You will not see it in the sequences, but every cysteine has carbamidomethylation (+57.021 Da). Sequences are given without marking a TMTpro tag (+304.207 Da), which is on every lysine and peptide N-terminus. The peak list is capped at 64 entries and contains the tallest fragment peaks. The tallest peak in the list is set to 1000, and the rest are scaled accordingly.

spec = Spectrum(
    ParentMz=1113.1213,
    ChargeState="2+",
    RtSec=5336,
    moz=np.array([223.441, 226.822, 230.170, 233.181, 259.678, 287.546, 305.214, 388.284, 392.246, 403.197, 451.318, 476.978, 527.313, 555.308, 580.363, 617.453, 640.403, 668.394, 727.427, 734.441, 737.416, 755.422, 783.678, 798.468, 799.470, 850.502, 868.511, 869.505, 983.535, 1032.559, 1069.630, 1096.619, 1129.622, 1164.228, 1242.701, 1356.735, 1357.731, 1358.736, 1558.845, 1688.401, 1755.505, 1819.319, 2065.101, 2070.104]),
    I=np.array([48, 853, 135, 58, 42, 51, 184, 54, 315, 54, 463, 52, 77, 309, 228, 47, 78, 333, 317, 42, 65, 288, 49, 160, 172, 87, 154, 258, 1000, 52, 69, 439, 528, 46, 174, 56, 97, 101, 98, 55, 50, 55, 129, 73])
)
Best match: SYLSLDLPYAAFEK
Conf.: 99%
PTMs: only the fixed ones
Molecular formula: C93[13C]14H163N17[15N]4O29
Theoretical neutral mass: 2224.2277 Da
Precursor mass error: +0.2 ppm
Bonds covered: 13 of 13
Protein: Swiss Army Knife 2H phosphoesterase domain-containing protein (Bd2054, Q6MLF7)
Protein positions: 52-65
Order taken from the database: none
Explained peaks: 305.214 is cleaved tag, 392.246 is b1, 403.197 is internal PYAA, 451.318 is y1, 527.313 is a2, 555.308 is b2, 580.363 is y2, 640.403 is a3, 668.394 is b3, 727.427 is y3, 737.416 is b4-18, 755.422 is b4, 798.468 is y4, 850.502 is b5-18, 868.511 is b5, 869.505 is y5, 983.535 is b6, 1032.559 is y6, 1096.619 is b7, 1129.622 is y7, 1242.701 is y8, 1356.735 is b9, 1357.731 is y9, 1358.736 is y9 iso1

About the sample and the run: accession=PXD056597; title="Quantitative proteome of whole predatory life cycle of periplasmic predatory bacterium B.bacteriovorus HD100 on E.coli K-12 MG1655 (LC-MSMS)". Derived from Bdellovibrio bacteriovorus HD100. Cell pellets boiled in SDS/DTT, SP3 cleanup, trypsin digestion, TMTpro 18-plex labelling with pooled reference, high-pH reversed-phase prefractionation into 9 pools, nano-LC C18 DDA on Orbitrap with HCD. Sample details: strain: HD100 and K-12 MG1655; material: cell pellet; genotype: wild type; medium: Ca/HEPES buffer. For digestion, trypsin was used. These spectra were measured on Orbitrap Fusion Lumos.